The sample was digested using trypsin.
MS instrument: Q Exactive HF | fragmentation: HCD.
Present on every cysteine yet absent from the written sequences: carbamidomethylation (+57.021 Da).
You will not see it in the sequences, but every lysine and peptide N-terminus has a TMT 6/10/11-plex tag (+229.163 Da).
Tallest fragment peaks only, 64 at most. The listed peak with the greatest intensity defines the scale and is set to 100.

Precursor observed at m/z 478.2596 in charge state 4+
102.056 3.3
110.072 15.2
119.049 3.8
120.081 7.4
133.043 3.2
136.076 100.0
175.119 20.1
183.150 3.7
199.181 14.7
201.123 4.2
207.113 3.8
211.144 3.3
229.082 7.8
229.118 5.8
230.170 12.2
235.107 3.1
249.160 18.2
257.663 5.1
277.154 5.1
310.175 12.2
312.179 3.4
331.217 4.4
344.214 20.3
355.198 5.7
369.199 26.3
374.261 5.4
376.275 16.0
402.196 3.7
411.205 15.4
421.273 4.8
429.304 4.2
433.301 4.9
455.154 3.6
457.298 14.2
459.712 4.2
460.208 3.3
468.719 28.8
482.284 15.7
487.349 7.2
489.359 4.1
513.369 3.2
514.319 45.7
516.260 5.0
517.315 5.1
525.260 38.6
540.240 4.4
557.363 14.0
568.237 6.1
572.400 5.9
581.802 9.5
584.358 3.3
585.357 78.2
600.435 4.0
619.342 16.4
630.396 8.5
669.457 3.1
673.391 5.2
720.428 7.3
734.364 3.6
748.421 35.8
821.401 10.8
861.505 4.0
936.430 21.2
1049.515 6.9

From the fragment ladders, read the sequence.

For the precursor at m/z 478.2596 in charge state 4+, the neutral mass is 1909.009 Da.

The y series goes from the C-terminus, and its starting value is water plus a proton (19.018):
y1 175.119: +156.101 = R
y2 312.179: +137.060 = H
y3 369.199: +57.020 = G
y4 482.284: +113.085 = L/I
y5 619.342: +137.058 = H
y6 734.364: +115.022 = D
y7 821.401: +87.037 = S
y8 936.430: +115.029 = D
y9 1049.515: +113.085 = L/I
Delta mass, final y ion to intact peptide (MH+): 860.50 = unidentified residues

The b-ion series, read from the N-terminus, with a start of 1.007 (one proton):
b1 344.214: +343.207 = N with the terminal +229.16
b2 457.298: +113.084 = L/I
b3 514.319: +57.021 = G
b4 585.357: +71.038 = A
b5 748.421: +163.064 = Y
b6 861.505: +113.084 = L/I

Spectrum assigned to NLGAYIIDSDHLGHR (calc. 1909.001 Da). The ladders do not distinguish L from I.

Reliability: very high
Assignments: 110.072 (imm H) | 136.076 (imm Y) | 175.119 (y1+) | 201.123 (ID-CO internal) | 207.113 (AY-CO internal) | 229.118 (ID internal) | 230.170 (cleaved tag) | 235.107 (AY internal) | 249.160 (YI-CO internal) | 277.154 (YI internal) | 310.175 (y5++) | 312.179 (y2+) | 344.214 (b1+) | 369.199 (y3+) | 402.196 (y7-H2O++) | 411.205 (y7++) | 429.304 (a2+) | 455.154 (DSDH internal) | 457.298 (b2+) | 459.712 (y8-H2O++) | 460.208 (y8-NH3++) | 468.719 (y8++) | 482.284 (y4+) | 514.319 (b3+) | 516.260 (y9-H2O++) | 525.260 (y9++) | 557.363 (a4+) | 581.802 (y10++) | 585.357 (b4+) | 619.342 (y5+) | 720.428 (a5+) | 734.364 (y6+) | 748.421 (b5+) | 821.401 (y7+) | 861.505 (b6+) | 936.430 (y8+) | 1049.515 (y9+)